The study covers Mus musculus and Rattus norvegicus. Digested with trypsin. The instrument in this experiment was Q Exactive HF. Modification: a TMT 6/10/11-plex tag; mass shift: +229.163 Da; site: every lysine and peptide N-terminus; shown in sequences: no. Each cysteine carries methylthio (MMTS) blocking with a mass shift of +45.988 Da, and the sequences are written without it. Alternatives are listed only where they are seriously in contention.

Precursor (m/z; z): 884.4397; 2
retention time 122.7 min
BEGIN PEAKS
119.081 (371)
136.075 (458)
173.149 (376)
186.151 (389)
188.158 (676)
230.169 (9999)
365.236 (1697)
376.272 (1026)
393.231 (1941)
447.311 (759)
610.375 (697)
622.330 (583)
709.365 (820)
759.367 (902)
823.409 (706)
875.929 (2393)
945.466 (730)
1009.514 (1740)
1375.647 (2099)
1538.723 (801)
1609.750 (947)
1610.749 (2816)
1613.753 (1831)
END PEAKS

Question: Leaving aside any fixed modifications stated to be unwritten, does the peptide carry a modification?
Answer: No.

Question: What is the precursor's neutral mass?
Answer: 1766.865 Da. Working: subtract the proton mass 1.00728 from the m/z, then multiply by 2.

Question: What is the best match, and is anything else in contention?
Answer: YTQSNSVCYAK
Estimated confidence: confident
Alternative assignments: none

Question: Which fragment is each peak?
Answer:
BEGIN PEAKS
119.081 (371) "unknown"
136.075 (458) "immonium Y"
173.149 (376) "unknown"
186.151 (389) "unknown"
188.158 (676) "unknown"
230.169 (9999) "whole tag"
365.236 (1697) "a(1)"
376.272 (1026) "y(1)"
393.231 (1941) "b(1)"
447.311 (759) "y(2)"
610.375 (697) "y(3)"
622.330 (583) "b(3)"
709.365 (820) "b(4)"
759.367 (902) "y(4)"
823.409 (706) "b(5)"
875.929 (2393) "parent-NH3++"
945.466 (730) "y(6)"
1009.514 (1740) "b(7)"
1375.647 (2099) "y(10)"
1538.723 (801) "unknown"
1609.750 (947) "unknown"
1610.749 (2816) "unknown"
1613.753 (1831) "unknown"
END PEAKS